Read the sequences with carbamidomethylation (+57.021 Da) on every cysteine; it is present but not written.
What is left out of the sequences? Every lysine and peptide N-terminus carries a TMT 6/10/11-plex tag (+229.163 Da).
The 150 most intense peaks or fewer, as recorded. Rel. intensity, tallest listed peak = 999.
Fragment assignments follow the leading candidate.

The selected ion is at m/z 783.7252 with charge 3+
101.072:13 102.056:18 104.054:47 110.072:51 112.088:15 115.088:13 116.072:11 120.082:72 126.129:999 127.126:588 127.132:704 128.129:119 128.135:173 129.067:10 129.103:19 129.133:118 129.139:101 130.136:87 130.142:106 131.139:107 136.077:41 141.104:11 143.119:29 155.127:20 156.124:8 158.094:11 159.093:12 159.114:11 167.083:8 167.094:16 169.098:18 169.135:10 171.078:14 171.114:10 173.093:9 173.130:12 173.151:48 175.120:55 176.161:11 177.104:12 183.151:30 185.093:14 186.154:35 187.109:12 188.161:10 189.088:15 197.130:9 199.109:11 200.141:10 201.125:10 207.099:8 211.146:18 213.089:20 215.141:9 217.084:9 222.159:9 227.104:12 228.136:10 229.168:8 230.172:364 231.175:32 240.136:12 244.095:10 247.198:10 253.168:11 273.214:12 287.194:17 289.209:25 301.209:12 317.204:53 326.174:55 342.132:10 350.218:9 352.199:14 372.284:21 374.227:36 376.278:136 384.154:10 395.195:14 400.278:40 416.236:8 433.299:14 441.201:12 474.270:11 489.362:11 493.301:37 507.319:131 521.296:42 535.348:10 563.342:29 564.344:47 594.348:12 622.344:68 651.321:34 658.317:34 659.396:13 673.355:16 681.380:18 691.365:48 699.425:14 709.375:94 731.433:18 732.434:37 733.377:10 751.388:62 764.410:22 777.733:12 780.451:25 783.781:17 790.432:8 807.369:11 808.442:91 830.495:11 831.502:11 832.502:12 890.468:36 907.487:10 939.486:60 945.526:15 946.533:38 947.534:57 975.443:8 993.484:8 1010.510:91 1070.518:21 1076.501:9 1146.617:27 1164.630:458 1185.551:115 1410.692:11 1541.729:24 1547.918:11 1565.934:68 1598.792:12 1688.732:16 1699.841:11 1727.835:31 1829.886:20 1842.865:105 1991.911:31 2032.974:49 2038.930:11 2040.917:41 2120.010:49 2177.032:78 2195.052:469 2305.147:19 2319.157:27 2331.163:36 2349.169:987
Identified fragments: 126.129 [tag reporter] | 2349.169 [precursor+] | 127.132 [tag reporter] | 127.126 [tag reporter] | 1164.630 [y8+] | 230.172 [cleaved tag] | 128.135 [tag reporter] | 376.278 [y1+] | 507.319 [y2+] | 128.129 [tag reporter] | 129.133 [tag reporter] | 1185.551 [b9+] | 131.139 [tag reporter] | 130.142 [tag reporter] | 1842.865 [b15+] | 129.139 [tag reporter] | 709.375 [b5+] | 808.442 [b6+] | 130.136 [tag reporter] | 120.082 [immonium F] | 622.344 [b4+] | 751.388 [y4+] | 939.486 [b7+] | 317.204 [b1+] | 2032.974 [y16+] | 691.365 [b5-H2O+] | 104.054 [immonium M] | 521.296 [b3+] | 493.301 [a3+] | 890.468 [y5-NH3+] | 374.227 [b2+] | 231.175 [cleaved tag isotope] | 1727.835 [b14+] | 1146.617 [y8-H2O+] | 289.209 [a1+] | 780.451 [a6+] | 1541.729 [y11+] | 1070.518 [b8+] | 102.056 [immonium E] | 681.380 [a5+] | 112.088 [immonium R-NH3] | 594.348 [a4+] | 777.733 [precursor-H2O+++] | 1598.792 [b13+] | 1410.692 [y10+] | 1699.841 [a14+] | 733.377 [y4-H2O+] | 907.487 [y5+] | 790.432 [b6-H2O+]
Best match: SGFTSVMMDGSLREDMK, probability 99%
Modifications: only the fixed ones | Elemental formula: C93[13C]8H167N23[15N]2O32S3 | Matched intensity: 72% | Bond coverage: 14 of 16 | Precursor neutral mass: 2348.154 Da

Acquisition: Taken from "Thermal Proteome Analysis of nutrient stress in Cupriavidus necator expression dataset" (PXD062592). Origin (species): Cupriavidus necator H16. Sample details: strain: H16; material: cells. Digest: trypsin. Which instrument? Q Exactive. The software merged each recognised isotope cluster into one peak at charge 1.